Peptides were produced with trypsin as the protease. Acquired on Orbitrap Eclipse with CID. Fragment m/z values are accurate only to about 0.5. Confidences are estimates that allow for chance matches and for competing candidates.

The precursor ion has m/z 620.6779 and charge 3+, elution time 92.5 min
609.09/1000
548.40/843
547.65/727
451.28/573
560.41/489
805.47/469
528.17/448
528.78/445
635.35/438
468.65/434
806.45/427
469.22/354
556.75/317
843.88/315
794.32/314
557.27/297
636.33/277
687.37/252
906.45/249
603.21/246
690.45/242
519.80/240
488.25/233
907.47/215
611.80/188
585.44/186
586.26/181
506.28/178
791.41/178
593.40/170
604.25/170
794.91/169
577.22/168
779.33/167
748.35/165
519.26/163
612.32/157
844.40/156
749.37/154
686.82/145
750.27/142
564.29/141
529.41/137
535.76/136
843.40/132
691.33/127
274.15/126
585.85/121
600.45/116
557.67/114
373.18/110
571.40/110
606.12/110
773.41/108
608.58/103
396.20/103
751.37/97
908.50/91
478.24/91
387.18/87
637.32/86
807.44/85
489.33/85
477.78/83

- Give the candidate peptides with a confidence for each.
  [+304.2071]-SNLATYTGLFDVVR
P(correct): 99%

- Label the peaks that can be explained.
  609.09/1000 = none
548.40/843 = none
547.65/727 = none
451.28/573 = none
560.41/489 = none
805.47/469 = y7
528.17/448 = b7 2+
528.78/445 = none
635.35/438 = y5
468.65/434 = none
806.45/427 = none
469.22/354 = none
556.75/317 = b8 2+
843.88/315 = b13 2+
794.32/314 = b12 2+
557.27/297 = none
636.33/277 = none
687.37/252 = none
906.45/249 = y8
603.21/246 = none
690.45/242 = b4
519.80/240 = none
488.25/233 = y4
907.47/215 = none
611.80/188 = none
585.44/186 = none
586.26/181 = none
506.28/178 = b2
791.41/178 = b5
593.40/170 = none
604.25/170 = none
794.91/169 = none
577.22/168 = none
779.33/167 = none
748.35/165 = y6
519.26/163 = none
612.32/157 = none
844.40/156 = none
749.37/154 = none
686.82/145 = b10 2+
750.27/142 = none
564.29/141 = none
529.41/137 = none
535.76/136 = y9 2+
843.40/132 = none
691.33/127 = b4 iso1
274.15/126 = y2
585.85/121 = y10 2+
600.45/116 = none
557.67/114 = none
373.18/110 = y3
571.40/110 = none
606.12/110 = none
773.41/108 = b5-H2O
608.58/103 = none
396.20/103 = none
751.37/97 = none
908.50/91 = none
478.24/91 = none
387.18/87 = none
637.32/86 = none
807.44/85 = none
489.33/85 = y4 iso1
477.78/83 = none